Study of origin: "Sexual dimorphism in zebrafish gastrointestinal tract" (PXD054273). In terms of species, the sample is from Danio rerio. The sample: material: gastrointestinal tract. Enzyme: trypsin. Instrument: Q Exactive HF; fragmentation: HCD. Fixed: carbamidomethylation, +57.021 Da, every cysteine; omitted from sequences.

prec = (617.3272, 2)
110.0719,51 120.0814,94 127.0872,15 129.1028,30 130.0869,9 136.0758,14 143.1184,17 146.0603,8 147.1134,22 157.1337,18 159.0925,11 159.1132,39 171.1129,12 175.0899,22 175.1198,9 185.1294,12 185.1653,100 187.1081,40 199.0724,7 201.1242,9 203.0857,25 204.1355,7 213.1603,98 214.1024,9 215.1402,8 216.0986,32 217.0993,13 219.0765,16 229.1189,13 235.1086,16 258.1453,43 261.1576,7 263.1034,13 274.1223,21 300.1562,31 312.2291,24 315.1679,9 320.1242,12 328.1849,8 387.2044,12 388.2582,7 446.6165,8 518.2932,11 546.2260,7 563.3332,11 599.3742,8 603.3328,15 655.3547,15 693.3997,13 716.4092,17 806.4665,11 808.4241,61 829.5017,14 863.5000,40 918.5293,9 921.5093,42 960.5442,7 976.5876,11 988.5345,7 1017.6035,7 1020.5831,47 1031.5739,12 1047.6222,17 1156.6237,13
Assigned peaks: 147.11 (y1+ +K), 603.33 (y5+), 716.41 (y6+ +I), 829.50 (y7+ +L), 960.54 (y8+ +M), 1031.57 (y9+ +A), 203.09 (b2+ +AM), 274.12 (b3+ +A), 129.10 (y1-H2O+), 130.09 (y1-NH3+), 175.09 (a2+), 110.07 (H immonium), 120.08 (F immonium)
Candidate peptides:
  AMAMLIATFHK (99%)
Molecular formula: C56H92N14O13S2
Calculated monoisotopic mass: 1232.6410 Da
Cleavages seen: 6 of 10
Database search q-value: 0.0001